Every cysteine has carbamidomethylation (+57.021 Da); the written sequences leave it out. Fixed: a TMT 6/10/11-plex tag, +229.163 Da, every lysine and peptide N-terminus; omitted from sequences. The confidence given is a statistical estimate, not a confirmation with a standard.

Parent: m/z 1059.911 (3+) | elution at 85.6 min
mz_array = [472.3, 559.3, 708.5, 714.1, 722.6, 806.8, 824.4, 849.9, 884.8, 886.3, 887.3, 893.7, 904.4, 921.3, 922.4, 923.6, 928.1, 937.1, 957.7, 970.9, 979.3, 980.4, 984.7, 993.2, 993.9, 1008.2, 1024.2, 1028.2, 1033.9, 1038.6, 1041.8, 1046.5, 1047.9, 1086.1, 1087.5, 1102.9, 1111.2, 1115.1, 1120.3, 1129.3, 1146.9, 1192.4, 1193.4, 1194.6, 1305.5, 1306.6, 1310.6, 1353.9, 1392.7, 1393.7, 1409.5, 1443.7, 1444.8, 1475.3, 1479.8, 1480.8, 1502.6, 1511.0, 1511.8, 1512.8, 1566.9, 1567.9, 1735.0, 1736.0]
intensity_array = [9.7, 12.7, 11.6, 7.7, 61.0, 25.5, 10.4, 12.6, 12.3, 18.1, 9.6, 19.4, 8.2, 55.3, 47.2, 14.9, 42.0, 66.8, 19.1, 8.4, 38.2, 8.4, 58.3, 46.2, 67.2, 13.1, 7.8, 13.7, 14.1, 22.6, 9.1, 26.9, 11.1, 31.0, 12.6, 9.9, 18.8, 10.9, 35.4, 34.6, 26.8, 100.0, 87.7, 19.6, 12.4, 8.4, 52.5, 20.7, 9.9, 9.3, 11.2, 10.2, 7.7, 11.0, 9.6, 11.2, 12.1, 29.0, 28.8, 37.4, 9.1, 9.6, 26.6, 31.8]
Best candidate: NQSPTEAEKPASSSLPSSPPPQLLTR (very strong)
Theoretical neutral mass: 3176.7083 Da
Cleavages seen: 15 of 25
From protein: Nuclear pore complex protein Nup88 (NUP88, Q99567)
Stretches of unproven order: N1-Q2, P4-E6, P10-S12, P20-T25
Ions assigned: b9²⁺ (722.6), y7 (824.4), b12²⁺ (849.9), b6 (886.3), b6+i (887.3), b13²⁺ (893.7), y8 (921.3), b14²⁺ (937.1), b15²⁺ (993.9), y9 (1008.2), b16²⁺ (1041.8), y18²⁺ (1046.5), b17²⁺ or b8 (1086.1), y19²⁺ (1111.2), b18²⁺ (1129.3), y20²⁺ (1146.9), y11 (1192.4), y11+i (1193.4), y12 (1305.5), y12+i (1306.6), y23²⁺ (1310.6), y24²⁺ (1353.9), y13 (1392.7), y13+i (1393.7), b9 (1443.7), b9+i (1444.8), y14 (1479.8), b25²⁺ (1502.6)

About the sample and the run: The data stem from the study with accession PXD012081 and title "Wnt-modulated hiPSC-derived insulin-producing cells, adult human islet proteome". The material is from Homo sapiens. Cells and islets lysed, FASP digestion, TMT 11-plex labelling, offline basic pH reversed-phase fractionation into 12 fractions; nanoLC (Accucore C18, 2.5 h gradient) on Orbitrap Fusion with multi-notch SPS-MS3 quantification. Conditions of this sample: run type: fraction series; material: hiPSC-derived pancreatic endocrine cells and adult pancreatic islets (mixed in TMT pool); extract: basic pH reversed-phase peptide fraction. Proteolysis: trypsin. Note that the data were acquired on Orbitrap Fusion with CID fragmentation. Fragment m/z values are accurate only to about 0.5.